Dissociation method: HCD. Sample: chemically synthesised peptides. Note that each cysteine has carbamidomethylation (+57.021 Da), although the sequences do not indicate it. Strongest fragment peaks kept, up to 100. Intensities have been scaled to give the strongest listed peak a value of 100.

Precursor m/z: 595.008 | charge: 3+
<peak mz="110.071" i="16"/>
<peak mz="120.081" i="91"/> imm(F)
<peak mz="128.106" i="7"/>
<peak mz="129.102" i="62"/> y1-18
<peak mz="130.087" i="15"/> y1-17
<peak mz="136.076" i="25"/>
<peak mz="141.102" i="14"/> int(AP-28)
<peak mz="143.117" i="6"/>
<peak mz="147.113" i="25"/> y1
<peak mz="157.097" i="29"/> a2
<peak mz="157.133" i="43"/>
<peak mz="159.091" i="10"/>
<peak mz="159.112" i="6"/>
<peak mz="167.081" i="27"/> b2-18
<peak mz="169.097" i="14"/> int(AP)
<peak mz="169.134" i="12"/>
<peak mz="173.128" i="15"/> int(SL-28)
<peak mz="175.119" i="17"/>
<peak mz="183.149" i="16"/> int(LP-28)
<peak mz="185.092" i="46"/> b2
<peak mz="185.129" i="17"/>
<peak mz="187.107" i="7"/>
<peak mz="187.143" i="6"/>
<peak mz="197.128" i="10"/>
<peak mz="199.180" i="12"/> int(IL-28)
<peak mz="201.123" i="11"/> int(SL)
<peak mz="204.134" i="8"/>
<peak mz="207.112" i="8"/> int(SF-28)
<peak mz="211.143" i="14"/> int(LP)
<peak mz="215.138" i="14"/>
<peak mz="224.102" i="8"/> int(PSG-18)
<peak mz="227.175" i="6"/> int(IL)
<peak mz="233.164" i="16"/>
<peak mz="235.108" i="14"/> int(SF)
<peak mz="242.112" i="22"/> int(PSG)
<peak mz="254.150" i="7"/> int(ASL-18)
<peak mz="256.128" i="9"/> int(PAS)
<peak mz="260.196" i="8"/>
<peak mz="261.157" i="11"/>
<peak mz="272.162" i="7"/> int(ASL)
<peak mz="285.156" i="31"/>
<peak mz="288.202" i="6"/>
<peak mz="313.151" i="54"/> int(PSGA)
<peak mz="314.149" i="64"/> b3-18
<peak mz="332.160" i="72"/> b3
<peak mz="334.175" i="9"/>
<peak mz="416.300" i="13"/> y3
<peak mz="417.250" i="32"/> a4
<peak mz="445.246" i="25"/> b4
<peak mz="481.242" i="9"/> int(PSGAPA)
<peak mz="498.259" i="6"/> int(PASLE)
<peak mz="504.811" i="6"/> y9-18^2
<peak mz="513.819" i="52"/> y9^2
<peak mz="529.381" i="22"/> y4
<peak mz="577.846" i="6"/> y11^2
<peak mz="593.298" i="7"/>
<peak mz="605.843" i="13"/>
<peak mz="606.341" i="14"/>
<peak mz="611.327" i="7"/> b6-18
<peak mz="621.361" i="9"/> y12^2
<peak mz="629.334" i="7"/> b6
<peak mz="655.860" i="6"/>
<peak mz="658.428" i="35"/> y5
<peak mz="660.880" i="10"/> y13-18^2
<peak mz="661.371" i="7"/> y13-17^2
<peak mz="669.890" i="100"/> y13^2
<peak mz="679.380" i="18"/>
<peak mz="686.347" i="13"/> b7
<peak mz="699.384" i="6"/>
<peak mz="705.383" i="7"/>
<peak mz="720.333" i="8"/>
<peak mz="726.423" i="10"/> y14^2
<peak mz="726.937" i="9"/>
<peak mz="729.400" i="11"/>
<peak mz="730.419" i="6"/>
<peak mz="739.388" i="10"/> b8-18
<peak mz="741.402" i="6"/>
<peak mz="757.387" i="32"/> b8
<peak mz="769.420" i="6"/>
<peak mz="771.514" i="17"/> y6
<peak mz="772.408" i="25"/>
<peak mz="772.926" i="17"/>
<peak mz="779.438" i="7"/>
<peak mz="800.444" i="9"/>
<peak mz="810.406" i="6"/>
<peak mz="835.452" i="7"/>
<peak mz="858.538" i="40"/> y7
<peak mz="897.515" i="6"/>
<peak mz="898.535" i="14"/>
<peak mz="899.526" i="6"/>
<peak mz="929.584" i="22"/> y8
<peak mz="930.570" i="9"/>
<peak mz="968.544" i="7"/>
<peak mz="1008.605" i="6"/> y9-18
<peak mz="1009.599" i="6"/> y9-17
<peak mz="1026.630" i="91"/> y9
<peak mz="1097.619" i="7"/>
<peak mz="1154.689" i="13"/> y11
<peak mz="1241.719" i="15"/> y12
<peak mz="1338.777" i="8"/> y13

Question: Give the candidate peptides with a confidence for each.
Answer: PSFLPSGAPASLEILRK, 99%

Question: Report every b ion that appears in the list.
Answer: b2, b3, b4, b6, b7 and b8.

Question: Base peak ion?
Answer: The peak at m/z 669.890 is y13^2: the last 13 residues (PSGAPASLEILRK), charge 2+.

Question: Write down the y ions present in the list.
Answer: y1, y3, y4, y5, y6, y7, y8, y9, y11, y12, y13 and y14.